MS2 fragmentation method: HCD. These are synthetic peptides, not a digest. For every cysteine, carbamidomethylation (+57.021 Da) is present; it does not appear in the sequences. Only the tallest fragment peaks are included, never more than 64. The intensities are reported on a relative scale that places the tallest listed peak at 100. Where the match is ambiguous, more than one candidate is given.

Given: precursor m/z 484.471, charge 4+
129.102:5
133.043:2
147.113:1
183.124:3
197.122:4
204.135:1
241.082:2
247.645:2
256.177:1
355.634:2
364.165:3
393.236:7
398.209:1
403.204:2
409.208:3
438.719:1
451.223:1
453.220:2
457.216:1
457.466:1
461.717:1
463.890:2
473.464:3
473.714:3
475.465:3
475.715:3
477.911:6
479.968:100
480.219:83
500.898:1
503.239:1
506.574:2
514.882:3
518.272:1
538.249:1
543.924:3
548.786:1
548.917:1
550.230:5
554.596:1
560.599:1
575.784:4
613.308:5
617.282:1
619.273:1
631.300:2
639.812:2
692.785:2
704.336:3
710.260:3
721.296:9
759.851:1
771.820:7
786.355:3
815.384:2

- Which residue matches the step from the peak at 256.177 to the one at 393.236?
  Here the gap is 137.059, a match for histidine (H) with its residue mass of 137.059.

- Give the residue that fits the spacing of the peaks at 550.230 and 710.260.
  The spacing of 160.030 matches cysteine (C) with carbamidomethylation, whose residue mass is 160.031.

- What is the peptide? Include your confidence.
  RVHTGERPYECGECGK (0.99)

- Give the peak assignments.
  129.102 -> y(1)-H2O, 133.043 -> immonium C(cam), 147.113 -> y(1), 197.122 -> b(3) 2+, 204.135 -> y(2), 247.645 -> b(4) 2+, 256.177 -> b(2), 355.634 -> y(6) 2+, 364.165 -> y(3), 393.236 -> b(3), 409.208 -> b(10) 3+, 479.968 -> p-H2O 4+, 480.219 -> p-NH3 4+, 514.882 -> y(13) 3+, 548.786 -> b(9) 2+, 550.230 -> y(5), 613.308 -> b(10) 2+, 692.785 -> y(11) 2+, 710.260 -> y(6), 721.296 -> y(12) 2+, 771.820 -> y(13) 2+, 786.355 -> b(13) 2+